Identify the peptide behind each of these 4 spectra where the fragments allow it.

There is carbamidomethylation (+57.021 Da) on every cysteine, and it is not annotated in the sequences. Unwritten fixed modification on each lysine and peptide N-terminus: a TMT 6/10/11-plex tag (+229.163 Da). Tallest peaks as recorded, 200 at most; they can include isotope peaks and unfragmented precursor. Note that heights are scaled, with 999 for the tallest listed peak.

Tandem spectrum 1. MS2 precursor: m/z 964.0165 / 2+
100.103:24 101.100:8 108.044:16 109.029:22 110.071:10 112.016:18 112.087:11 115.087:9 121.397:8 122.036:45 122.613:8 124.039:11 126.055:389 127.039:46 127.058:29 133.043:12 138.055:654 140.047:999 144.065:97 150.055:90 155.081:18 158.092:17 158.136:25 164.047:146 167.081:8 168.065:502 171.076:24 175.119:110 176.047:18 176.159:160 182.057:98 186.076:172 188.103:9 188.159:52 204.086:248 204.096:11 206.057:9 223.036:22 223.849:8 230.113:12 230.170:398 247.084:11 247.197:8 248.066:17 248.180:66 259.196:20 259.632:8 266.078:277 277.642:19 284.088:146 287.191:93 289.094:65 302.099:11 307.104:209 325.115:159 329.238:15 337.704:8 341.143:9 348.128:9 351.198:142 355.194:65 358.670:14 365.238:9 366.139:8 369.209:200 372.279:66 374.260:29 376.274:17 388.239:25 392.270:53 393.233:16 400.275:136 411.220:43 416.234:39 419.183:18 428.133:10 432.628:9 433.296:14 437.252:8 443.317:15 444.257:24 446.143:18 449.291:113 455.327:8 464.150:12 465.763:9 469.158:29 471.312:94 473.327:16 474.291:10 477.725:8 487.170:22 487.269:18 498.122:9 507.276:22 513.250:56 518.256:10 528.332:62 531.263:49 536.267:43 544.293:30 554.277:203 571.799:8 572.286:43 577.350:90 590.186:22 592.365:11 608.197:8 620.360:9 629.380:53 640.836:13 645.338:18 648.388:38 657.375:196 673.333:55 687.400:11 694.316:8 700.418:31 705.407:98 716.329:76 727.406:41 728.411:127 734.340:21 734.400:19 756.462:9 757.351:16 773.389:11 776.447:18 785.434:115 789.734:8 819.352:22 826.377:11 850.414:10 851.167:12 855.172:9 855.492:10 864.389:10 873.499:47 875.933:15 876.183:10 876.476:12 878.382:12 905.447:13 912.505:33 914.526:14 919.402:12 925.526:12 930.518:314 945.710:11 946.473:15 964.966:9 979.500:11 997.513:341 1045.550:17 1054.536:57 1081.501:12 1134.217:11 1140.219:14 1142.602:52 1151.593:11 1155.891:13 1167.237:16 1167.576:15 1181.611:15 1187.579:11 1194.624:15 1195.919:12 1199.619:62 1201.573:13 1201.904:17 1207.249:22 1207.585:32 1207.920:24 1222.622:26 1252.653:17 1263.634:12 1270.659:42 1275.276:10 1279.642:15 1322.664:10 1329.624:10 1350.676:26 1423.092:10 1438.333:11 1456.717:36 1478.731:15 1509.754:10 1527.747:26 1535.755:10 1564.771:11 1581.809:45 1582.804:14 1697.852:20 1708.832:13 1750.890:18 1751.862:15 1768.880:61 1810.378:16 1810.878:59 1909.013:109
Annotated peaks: no ion series assigned
Best hit: none found
Measured neutral mass: 1926.018 Da

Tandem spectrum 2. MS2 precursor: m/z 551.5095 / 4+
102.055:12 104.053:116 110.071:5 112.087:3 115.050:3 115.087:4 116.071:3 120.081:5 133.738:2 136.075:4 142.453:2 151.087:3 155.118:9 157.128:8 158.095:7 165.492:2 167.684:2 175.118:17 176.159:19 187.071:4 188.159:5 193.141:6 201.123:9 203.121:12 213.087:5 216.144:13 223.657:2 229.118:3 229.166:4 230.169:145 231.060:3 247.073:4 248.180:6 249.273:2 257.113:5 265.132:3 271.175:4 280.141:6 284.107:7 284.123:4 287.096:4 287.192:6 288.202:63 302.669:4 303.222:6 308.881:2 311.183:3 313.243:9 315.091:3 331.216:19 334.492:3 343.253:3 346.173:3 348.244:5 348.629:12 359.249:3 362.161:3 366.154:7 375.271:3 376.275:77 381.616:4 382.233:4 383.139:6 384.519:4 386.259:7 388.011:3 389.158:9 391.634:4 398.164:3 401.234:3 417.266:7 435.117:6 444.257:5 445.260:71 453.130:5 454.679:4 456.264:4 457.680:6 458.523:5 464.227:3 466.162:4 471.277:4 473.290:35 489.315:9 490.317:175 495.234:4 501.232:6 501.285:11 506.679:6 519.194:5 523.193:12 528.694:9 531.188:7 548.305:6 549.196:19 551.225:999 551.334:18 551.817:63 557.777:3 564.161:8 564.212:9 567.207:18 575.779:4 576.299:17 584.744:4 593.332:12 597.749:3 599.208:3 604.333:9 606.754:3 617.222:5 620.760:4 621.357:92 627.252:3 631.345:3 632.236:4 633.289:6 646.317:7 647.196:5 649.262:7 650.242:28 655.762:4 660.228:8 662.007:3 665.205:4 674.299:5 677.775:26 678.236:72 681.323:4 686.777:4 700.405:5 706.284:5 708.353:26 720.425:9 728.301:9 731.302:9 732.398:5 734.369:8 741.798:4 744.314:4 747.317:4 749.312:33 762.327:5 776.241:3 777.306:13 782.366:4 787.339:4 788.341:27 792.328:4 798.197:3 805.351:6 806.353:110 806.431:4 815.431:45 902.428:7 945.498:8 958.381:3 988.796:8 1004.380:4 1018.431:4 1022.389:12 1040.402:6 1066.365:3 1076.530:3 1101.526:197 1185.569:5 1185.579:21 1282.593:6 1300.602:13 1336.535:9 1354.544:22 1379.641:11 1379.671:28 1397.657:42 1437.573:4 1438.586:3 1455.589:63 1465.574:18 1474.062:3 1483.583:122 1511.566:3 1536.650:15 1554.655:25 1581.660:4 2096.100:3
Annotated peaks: no ion series assigned
Best hit: unassigned
Measured neutral mass: 2202.009 Da

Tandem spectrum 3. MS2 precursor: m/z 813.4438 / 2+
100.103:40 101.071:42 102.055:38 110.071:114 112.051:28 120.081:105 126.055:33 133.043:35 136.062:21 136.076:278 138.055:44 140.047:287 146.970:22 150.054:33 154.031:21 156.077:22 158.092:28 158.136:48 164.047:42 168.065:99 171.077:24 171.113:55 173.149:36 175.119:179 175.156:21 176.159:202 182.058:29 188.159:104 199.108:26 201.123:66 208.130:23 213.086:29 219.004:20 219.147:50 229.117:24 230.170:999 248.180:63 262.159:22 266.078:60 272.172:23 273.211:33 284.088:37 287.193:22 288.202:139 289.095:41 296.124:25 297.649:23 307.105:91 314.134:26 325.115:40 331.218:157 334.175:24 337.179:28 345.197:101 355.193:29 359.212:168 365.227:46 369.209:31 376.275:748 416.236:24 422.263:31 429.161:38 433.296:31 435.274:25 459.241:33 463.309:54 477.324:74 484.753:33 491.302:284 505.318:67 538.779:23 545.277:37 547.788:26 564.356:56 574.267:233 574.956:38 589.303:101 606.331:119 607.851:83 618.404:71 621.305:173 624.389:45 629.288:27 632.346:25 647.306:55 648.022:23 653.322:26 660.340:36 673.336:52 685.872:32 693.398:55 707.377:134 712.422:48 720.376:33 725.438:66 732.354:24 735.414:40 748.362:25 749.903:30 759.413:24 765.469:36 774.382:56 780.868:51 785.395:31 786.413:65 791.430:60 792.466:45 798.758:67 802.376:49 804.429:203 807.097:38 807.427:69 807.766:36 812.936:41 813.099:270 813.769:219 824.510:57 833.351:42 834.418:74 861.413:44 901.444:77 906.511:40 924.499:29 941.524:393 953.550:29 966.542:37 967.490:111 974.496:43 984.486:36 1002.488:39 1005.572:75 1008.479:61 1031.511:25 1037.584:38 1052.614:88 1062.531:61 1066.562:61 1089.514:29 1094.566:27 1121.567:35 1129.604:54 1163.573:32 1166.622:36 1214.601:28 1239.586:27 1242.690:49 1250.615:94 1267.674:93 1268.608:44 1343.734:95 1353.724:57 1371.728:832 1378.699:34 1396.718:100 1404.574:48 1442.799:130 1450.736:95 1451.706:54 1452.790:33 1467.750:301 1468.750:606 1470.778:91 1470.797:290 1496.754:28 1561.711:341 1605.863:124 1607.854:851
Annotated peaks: 102.055 [immonium E], 120.081 [immonium F], 230.170 [intact tag], 331.218 [a1], 359.212 [b1], 376.275 [y1], 505.318 [y2], 589.303 [b3], 618.404 [y3], 632.346 [a4], 660.340 [b4], 765.469 [y4], 774.382 [b5], 804.429 [precursor-H2O²⁺], 861.413 [b6], 966.542 [y6], 1008.479 [b7], 1037.584 [y7], 1121.567 [b8], 1166.622 [y8], 1250.615 [b9], 1267.674 [y9]
Best hit: Q(+0.98)TEANSFLEK (prob. 0.99)
PTMs: deamidation on Q1; Backbone bonds with an ion: 9 of 9; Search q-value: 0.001; Measured neutral mass: 1624.873 Da

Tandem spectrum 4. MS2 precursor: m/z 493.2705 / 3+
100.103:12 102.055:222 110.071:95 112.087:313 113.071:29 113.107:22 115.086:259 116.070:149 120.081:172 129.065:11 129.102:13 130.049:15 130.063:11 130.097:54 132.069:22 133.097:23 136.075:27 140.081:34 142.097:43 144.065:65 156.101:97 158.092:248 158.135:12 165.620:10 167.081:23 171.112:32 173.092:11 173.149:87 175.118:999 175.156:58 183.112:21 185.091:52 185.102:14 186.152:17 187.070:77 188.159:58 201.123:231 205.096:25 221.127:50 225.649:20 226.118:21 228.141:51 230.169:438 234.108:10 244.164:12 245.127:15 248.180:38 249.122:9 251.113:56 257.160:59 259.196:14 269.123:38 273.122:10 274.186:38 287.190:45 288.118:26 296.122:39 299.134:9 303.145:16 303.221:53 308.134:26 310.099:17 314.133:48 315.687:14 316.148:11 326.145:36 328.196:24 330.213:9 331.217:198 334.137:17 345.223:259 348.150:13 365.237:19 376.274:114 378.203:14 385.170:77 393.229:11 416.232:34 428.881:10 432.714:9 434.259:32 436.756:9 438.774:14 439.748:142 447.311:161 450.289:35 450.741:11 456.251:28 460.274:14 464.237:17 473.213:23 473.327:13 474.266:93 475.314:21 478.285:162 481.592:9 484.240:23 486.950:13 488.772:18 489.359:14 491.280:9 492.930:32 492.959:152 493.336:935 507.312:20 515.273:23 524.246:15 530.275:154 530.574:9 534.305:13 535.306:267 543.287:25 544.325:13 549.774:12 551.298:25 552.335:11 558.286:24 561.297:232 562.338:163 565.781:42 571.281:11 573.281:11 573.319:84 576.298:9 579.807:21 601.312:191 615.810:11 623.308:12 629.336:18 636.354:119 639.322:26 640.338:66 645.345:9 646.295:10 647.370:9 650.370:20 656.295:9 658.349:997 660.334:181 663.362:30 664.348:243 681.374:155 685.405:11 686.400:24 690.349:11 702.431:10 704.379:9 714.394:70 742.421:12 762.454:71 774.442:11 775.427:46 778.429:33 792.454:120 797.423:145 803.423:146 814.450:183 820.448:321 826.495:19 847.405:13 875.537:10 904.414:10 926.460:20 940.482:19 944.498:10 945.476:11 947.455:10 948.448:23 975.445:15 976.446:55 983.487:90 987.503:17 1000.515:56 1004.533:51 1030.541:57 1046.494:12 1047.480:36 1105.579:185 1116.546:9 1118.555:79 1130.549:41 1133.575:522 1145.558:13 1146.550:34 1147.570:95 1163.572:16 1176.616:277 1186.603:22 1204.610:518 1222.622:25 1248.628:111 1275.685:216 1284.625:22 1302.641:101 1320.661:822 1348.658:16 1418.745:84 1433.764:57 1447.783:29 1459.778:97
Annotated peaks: 102.055 [immonium E], 112.087 [immonium R-NH3], 120.081 [immonium F], 158.092 [y1-NH3], 167.081 [int PS-H2O], 171.112 [int AV], 175.118 [y1], 185.091 [int PS], 187.070 [int GE], 205.096 [int FG], 230.169 [intact tag], 257.160 [y2-NH3], 274.186 [y2], 288.118 [int SEA], 296.122 [int PSE-H2O], 303.221 [a1], 314.133 [int PSE], 328.196 [y3-NH3], 331.217 [b1], 334.137 [int FGE], 345.223 [y3], 385.170 [int PSEA], 450.289 [a2], 450.741 [b6-NH3²⁺], 456.251 [y4-H2O], 460.274 [b2-H2O], 474.266 [y4], 478.285 [b2], 484.240 [int PSEAV], 507.312 [a3], 535.306 [b3], 543.287 [y5-H2O], 558.286 [b8-H2O²⁺], 561.297 [y5], 565.781 [y10-NH3²⁺], 636.354 [a4], 640.338 [y6-H2O], 658.349 [y6], 664.348 [b4], 792.454 [a5], 797.423 [y7-NH3], 803.423 [b5-NH3], 814.450 [y7], 820.448 [b5], 926.460 [y8-NH3], 983.487 [y9-NH3], 987.503 [b7-NH3], 1000.515 [y9], 1004.533 [b7], 1105.579 [a8], 1116.546 [b8-NH3], 1130.549 [y10-NH3], 1133.575 [b8], 1176.616 [a9], 1186.603 [b9-H2O], 1204.610 [b9]
Best hit: TFGERPSEAVR (prob. 0.99)
PTMs: only the fixed ones; Backbone bonds with an ion: 10 of 10; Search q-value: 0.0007; Measured neutral mass: 1476.790 Da; Termini: one end was not made by the enzyme

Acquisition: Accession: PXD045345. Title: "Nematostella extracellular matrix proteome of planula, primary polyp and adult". The sample comes from Nematostella vectensis. The digest was prepared with trypsin. Acquired on Q Exactive.